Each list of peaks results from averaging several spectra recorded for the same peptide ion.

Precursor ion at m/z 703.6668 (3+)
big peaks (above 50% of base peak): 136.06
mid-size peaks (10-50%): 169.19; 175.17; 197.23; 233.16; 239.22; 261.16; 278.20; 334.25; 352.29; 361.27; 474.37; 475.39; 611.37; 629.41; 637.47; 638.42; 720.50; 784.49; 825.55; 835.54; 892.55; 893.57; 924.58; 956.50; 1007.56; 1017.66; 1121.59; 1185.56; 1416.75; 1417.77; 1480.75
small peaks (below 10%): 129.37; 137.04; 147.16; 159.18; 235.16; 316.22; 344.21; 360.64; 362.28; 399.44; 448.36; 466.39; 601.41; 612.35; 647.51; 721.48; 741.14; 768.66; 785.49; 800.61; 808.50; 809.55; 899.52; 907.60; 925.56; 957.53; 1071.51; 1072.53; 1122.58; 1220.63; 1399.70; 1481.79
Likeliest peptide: YNITHPVVNDGDM(+15.99)YLWR
Estimated confidence: firm
Elemental formula: C95H137N25O28S
Calculated monoisotopic mass: 2107.9786 Da
Matched intensity: 60%
Cleavages seen: 12 of 16
Annotation:
Imm-Y: 136.06
Imm-W: 159.18
y1: 175.17
b2-NH3: 261.16
b2: 278.20
y2-NH3: 344.21
y2: 361.27
y2 M+1: 362.28
y3: 474.37
y3 M+1: 475.39
a5: 601.41
b5-H2O: 611.37
b5: 629.41
y4: 637.47
y4 M+1: 638.42
y12²⁺: 741.14
y5: 784.49
y5 M+1: 785.49
y13-H2O²⁺: 800.61
b7-NH3: 808.50
b7: 825.55
y6: 899.52
b8: 924.58
b8 M+1: 925.56
y7: 956.50
y7 M+1: 957.53
y8: 1071.51
y8 M+1: 1072.53
y9: 1185.56
y12: 1480.75
y12 M+1: 1481.79

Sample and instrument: The biological material was derived from Zea mays. Fragmentation by HCD. Fragment tolerance: 0.5 m/z.